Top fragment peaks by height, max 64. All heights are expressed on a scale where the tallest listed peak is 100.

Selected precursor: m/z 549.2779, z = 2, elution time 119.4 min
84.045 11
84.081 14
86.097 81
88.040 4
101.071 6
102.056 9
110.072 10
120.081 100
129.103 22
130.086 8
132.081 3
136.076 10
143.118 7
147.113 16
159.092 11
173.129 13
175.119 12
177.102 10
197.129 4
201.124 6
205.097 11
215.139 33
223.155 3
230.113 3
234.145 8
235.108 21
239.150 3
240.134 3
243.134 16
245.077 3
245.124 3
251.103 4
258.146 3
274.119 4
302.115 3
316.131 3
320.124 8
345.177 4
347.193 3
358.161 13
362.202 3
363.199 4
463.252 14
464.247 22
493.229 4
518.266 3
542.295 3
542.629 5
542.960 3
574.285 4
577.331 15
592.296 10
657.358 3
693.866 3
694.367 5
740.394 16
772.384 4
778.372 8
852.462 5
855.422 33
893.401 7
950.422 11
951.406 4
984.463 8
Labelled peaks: y1 +R 175.119, y3 +TS 363.199, y4 +T 464.247, y5 +I 577.331, y6 +Y 740.394, y7 +D 855.422, y8 +E 984.463, b2 +LE 243.134, b3 +D 358.161, y2-NH3 245.124, a2 215.139, int. DYIT 493.229, immonium E-H2O 84.045, immonium L/I 86.097, immonium D 88.040, immonium E 102.056, immonium Y 136.076
Ranking:
1) LEDYITTSR, 0.99
Modified residues: none | Precursor mass error: +1.1 ppm | Protein match: Structural maintenance of chromosomes protein (smc1al, Q6DRM9) | Protein positions: 438-446 | Organism: Danio rerio | Neutral mass: 1096.541 Da
Probable co-eluting peptide: FGDWETQSK/2 at m/z 549.25, with y1 147.113, b2 205.097, y2 234.145, b3 320.124, y3 362.202, y4 463.252, y5 592.296, y6 778.372, y7 893.401, y8 950.422

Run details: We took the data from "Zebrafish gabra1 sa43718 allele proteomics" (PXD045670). The biological source of the sample is Danio rerio. The sample: material: whole brain homogenate. Protease: trypsin. Instrument of acquisition: Q Exactive.